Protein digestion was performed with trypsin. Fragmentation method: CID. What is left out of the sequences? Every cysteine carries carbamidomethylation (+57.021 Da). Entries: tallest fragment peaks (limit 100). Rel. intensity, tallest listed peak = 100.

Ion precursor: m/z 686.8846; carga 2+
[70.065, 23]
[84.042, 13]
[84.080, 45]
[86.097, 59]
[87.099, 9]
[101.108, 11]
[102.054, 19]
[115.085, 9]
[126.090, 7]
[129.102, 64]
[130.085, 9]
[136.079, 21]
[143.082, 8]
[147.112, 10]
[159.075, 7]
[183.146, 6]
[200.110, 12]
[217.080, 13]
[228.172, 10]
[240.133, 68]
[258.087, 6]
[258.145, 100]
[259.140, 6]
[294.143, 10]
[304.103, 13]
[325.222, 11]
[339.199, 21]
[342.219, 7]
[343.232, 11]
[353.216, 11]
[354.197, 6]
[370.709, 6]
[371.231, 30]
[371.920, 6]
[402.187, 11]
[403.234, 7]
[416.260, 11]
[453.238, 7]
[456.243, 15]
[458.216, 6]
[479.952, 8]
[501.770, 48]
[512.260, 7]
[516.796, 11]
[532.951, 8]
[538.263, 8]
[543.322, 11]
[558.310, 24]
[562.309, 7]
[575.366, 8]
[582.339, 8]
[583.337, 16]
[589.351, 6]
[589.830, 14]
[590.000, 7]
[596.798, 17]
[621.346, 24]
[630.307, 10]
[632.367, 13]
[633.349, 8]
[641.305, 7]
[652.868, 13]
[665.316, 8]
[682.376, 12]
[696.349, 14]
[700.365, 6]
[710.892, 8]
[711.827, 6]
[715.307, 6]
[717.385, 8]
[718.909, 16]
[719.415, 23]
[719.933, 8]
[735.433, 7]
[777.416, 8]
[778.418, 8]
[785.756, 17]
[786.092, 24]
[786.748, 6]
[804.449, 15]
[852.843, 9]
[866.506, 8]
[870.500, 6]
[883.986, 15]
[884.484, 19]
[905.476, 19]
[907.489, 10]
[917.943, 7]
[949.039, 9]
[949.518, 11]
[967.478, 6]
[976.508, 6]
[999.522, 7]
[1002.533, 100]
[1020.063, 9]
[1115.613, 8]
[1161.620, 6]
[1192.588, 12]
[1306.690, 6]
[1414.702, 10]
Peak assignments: 416.260 (y3); 804.449 (y7); 905.476 (y8); 453.238 (y8^2+); 1002.533 (y9); 501.770 (y9^2+); 1115.613 (y10); 558.310 (y10^2+); 258.145 (b3); 371.231 (b4); 700.365 (b7); 240.133 (b3-H2O); 353.216 (b4-H2O); 343.232 (a4); 70.065 (imm. P); 86.097 (imm. L/I); 87.099 (imm. L/I iso1)
Candidate: GSLIPTMAVSQLR (prob. 99%)
Calculated monoisotopic mass: 1371.7544 Da; Precursor mass error: +0.2 ppm; Bond coverage: 6 of 12; Observed mass: 1371.755 Da; Peptide ends: one end was not made by the enzyme